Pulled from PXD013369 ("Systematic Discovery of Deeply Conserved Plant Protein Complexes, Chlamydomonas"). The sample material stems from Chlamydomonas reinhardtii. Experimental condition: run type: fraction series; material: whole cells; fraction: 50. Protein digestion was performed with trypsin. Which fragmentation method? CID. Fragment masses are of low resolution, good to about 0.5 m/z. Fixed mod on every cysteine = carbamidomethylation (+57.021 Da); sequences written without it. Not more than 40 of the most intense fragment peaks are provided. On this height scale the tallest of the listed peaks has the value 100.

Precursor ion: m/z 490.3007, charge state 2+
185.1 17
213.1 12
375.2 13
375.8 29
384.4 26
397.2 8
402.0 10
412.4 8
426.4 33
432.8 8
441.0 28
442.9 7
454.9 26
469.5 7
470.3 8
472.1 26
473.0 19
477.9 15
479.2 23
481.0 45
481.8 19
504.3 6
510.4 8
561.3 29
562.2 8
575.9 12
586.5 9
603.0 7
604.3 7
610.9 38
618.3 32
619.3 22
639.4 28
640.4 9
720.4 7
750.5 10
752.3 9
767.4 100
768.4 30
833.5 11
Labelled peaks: [(397.2, "y3"), (510.4, "y4"), (639.4, "y5"), (767.4, "y6"), (384.4, "y6^2+"), (441.0, "y7^2+"), (213.1, "b2"), (470.3, "b4"), (720.4, "b6"), (833.5, "b7"), (750.5, "y6-17"), (185.1, "a2"), (481.0, "prec-18^2+"), (640.4, "y5 13C"), (768.4, "y6 13C")]
Top hit: VIQEIHIK
Certainty: 0.99
Elemental formula: C45H78N12O12 | Calculated monoisotopic mass: 978.5862 Da | Mass error: +0.6 ppm | Matched intensity: 45% | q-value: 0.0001 | Protein: Calcineurin-like phosphoesterase domain-containing protein (CHLRE_13g589870v5, A0A2K3D103) | Protein positions: 224-231 | Species: Chlamydomonas reinhardtii | Neutral mass: 978.587 Da | Stretches of unproven order: none